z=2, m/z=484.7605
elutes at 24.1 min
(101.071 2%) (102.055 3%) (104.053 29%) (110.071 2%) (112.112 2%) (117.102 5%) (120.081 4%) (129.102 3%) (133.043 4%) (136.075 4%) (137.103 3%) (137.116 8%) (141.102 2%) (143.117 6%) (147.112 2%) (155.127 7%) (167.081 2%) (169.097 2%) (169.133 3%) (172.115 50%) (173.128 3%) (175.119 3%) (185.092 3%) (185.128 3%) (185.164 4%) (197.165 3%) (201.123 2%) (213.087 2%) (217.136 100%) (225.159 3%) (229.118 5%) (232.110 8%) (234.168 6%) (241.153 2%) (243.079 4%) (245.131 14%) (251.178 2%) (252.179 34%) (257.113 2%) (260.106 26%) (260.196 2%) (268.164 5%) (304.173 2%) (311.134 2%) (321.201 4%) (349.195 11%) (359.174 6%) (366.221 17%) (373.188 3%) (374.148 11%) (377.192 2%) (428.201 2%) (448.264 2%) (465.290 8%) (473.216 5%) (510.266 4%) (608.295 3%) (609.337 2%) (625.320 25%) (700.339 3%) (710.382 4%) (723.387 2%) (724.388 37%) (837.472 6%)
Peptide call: MIVC[+57.0215]VNPK[+8.0142] [0.99]
Molecular formula: C35[13C]6H73N9[15N]2O11S2 | Cleavages seen: 7 of 7 | Protein: Kinesin-like protein KIF23 (KIF23, Q02241) | Position in protein: 409-416 | Taxon: Homo sapiens | Order not fixed by the main ion series: none
Annotation:
155.127  y1
252.179  y2
366.221  y3
465.290  y4
625.320  y5
724.388  y6
837.472  y7
245.131  b2
137.116  y1-H2O
234.168  y2-H2O
349.195  y3-NH3
448.264  y4-NH3
608.295  y5-NH3
217.136  a2
232.110  VC[+57.0215]-CO internal
260.106  VC[+57.0215] internal
359.174  VC[+57.0215]V internal
373.188  IVC[+57.0215] internal
374.148  C[+57.0215]VN internal
473.216  VC[+57.0215]VN internal
104.053  Imm-M
133.043  Imm-C(cam)

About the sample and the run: Species: Homo sapiens. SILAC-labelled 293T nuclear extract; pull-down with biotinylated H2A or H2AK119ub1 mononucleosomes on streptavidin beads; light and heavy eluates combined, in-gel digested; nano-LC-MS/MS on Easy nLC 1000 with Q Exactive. Recorded for this sample: strain: HEK293T; material: nuclear extract pull-down; extract: mononucleosome pull-down, in-gel digest; bait: H2AK119ub1 mononucleosome and unmodified H2A mononucleosome mixed. The digestion used trypsin. The instrument was Q Exactive, and the fragmentation method was HCD.